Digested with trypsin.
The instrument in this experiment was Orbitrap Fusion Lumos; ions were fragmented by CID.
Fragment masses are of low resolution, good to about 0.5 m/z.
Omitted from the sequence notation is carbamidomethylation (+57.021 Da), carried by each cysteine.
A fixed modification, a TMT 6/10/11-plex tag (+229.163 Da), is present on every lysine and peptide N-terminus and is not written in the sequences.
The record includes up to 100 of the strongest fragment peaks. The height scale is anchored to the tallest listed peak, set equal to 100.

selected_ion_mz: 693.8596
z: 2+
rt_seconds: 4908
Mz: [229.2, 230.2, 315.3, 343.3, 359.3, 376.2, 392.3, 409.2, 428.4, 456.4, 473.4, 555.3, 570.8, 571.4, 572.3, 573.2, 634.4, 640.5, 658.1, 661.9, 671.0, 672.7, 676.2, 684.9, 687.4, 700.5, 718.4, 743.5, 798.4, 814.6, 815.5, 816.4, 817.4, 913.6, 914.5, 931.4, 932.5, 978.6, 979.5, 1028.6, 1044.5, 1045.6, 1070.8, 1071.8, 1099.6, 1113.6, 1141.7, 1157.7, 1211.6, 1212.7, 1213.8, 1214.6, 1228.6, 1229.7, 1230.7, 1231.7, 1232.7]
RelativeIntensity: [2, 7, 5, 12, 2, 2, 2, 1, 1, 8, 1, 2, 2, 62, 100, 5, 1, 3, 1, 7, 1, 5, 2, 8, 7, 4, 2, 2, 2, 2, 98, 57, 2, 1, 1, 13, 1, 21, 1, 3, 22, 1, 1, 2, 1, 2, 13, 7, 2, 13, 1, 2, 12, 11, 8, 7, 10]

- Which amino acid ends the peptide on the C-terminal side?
  R, that is, arginine.

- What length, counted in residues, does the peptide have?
  9 amino acid residues.

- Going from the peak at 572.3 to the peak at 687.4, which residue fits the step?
  Delta = 115.1; match: aspartate (D) (residue mass 115.0).

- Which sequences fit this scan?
  LIDEDYYAR [very strong, 99%]

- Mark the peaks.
  315.3: a1; 343.3: b1; 456.4: b2; 571.4: b3; 572.3: y4; 573.2: y4 isotope; 684.9: prec-H2O^2; 687.4: y5; 700.5: b4; 798.4: y6-H2O; 815.5: b5; 816.4: y6; 817.4: y6 isotope; 931.4: y7; 932.5: y7 isotope; 978.6: b6; 979.5: b6 isotope; 1044.5: y8; 1045.6: y8 isotope; 1141.7: b7; 1212.7: b8; 1213.8: b8 isotope

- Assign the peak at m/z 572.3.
  m/z 572.3 is identified as y4, representing the last 4 residues (YYAR), charge 1+.

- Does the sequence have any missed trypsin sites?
  There are none.

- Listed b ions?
  b1, b2, b3, b4, b5, b6, b7 and b8.

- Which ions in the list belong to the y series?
  y4, y5, y6, y7 and y8.